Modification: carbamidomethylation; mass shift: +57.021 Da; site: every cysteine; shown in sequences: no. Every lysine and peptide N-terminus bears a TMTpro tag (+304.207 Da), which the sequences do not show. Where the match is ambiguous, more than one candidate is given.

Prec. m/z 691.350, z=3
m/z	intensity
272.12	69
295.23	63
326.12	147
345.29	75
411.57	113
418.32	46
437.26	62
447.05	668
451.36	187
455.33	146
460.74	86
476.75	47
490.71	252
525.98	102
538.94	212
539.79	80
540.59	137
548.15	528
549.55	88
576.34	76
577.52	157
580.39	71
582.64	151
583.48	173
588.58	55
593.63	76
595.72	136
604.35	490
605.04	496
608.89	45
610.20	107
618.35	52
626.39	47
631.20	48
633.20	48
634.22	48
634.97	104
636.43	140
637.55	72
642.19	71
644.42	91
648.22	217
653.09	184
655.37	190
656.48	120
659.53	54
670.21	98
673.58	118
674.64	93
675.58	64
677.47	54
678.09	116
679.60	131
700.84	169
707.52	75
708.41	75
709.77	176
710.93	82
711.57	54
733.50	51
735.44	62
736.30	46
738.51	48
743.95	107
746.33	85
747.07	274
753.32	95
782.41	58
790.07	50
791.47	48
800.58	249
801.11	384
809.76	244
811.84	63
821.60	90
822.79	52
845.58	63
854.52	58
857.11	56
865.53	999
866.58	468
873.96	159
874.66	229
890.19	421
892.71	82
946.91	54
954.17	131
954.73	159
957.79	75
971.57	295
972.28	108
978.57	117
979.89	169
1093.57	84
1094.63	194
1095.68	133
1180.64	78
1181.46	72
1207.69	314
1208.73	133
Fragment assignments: 326.12 y2; 455.33 y3; 655.37 y5; 865.53 y7; 978.57 y8; 1093.57 y9; 1180.64 y10; 418.32 b1; 549.55 b2; 636.43 b3; 707.52 b4; 821.60 b5; 892.71 b6; 447.05 b6++; 1094.63 b8; 548.15 b8++; 1207.69 b9; 604.35 b9++; 653.09 b10++; 809.76 b13++; 873.96 b14++; 954.17 b15++; 437.26 y3-H2O; 743.95 b12-H2O++; 800.58 b13-H2O++; 637.55 b3 isotope; 822.79 b5 isotope; 866.58 y7 isotope; 1095.68 b8 isotope; 1181.46 y10 isotope; 1208.73 b9 isotope
Peptide: LMSANASDLPLSIECF
P(correct): 0.99
Not ruled out: none in contention
Theoretical neutral mass: 2071.0291 Da; Matched intensity: 45%; Bond coverage: 14 of 15; Protein: Heat shock 70 kDa protein 4 (Hspa4, Q61316); Position in protein: 276-291

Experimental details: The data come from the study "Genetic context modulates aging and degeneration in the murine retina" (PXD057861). Sampled organism(s): Mus musculus. Proteomics part of a multi-omics study of retinal aging across nine genetically diverse mouse strains (C57BL/6J, 129S1/SvImJ, NZO/HlLtJ, WSB/EiJ, CAST/EiJ, PWK/PhJ, NOD/ShiLtJ, A/J, BALB/cJ) at 4, 12 and 18+ months in both sexes. Retinal samples were randomized into TMTpro 16-plex multiplexes with a pooled carrier channel, so each run mixes strains and ages. Sample details: material: retina; mixed conditions: nine mouse strains at 4, 12 and 18 months, both sexes, plus pooled carrier channel. The protease used was trypsin. For these measurements the instrument was Orbitrap Eclipse and fragmentation was done by CID. MS2 resolution: low (0.5 m/z tolerance).